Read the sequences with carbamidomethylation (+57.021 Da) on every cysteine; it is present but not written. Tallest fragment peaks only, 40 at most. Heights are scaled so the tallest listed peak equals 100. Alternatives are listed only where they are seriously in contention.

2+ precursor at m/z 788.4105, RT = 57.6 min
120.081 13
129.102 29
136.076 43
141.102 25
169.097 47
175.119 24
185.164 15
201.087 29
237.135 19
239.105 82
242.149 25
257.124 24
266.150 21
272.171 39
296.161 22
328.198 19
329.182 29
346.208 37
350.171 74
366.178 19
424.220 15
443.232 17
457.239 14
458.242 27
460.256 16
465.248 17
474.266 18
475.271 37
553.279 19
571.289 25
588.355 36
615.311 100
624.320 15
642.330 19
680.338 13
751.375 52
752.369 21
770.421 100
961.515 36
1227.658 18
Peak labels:
350.171: y3+
615.311: y6+
237.135: b2+
366.178: b3+
465.248: b4+
680.338: b6+
751.375: b7+
961.515: b9+
266.150: int(PPA)
136.076: immonium Y
Interpretation: HVEVSQAPLPPAPAY (prob. 0.99)
PTMs: none; Formula: C73H110N18O21; Mass error: -1.8 ppm; Matched intensity: 31%; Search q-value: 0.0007; Protein: NF-kappa-B essential modulator (IKBKG, Q9Y6K9); Measured neutral mass: 1574.806 Da; Cleavage: one end was not made by the enzyme; Order not fixed by the main ion series: H1-V2, S5-Q6, P8-L9, P10-A12, P13-Y15

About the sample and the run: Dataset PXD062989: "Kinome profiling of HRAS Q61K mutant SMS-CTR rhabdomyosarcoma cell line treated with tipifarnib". Sampled organism(s): Homo sapiens. The sample: strain: SMS-CTR; material: rhabdomyosarcoma cell line; genotype: HRAS Q61K mutant; extract: multiplexed kinase inhibitor bead enrichment. Enzyme used for proteolysis: trypsin. Fragmentation was carried out by HCD, with Q Exactive HF as the instrument.